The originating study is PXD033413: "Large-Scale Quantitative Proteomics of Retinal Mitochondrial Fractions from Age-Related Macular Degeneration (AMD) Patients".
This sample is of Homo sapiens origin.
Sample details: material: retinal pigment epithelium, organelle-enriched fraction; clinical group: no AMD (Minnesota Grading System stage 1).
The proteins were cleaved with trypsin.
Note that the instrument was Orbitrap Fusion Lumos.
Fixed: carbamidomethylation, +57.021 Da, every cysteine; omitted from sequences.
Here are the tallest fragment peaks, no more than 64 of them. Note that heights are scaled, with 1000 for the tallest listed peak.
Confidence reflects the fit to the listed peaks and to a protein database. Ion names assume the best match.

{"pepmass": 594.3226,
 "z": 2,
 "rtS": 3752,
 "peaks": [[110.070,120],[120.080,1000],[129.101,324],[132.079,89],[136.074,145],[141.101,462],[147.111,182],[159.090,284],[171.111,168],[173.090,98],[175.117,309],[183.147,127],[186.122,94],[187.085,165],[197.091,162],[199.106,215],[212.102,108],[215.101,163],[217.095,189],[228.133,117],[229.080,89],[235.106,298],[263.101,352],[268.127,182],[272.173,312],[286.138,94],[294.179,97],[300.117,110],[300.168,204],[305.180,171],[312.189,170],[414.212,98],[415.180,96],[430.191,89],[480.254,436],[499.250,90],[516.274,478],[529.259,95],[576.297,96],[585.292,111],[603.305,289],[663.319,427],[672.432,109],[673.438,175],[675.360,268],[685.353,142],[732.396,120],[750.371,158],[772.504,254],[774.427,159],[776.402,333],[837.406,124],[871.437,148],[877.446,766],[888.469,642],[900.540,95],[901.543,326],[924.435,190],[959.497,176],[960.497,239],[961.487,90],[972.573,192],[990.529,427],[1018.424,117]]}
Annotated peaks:
147.111 y(1)
675.360 y(6)
774.427 y(7)
888.469 y(8)
300.168 b(2)
414.212 b(3)
129.101 y(1)-H2O
871.437 y(8)-NH3
529.259 y(9)-NH3++
272.173 a(2)
159.090 imm W
Likeliest peptide: LWNVSNEVVK (confidence 0.90)
Modified residues: none
Elemental formula: C54H86N14O16
Calculated monoisotopic mass: 1186.6346 Da
Error: -3.3 ppm
Explained intensity: 19%
Backbone bonds with an ion: 4 of 9
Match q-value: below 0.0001
Neutral mass: 1186.631 Da
Order not shown by the fragments: L1-W2, S5-V9
Apparently also in the isolation window: TPLTLSQLCR, 2+, precursor 594.82. Ions: y(1) 175.117, b(2) 199.106, b(3) 312.189, y(5) 663.319, y(6) 776.402, y(7) 877.446, y(8) 990.529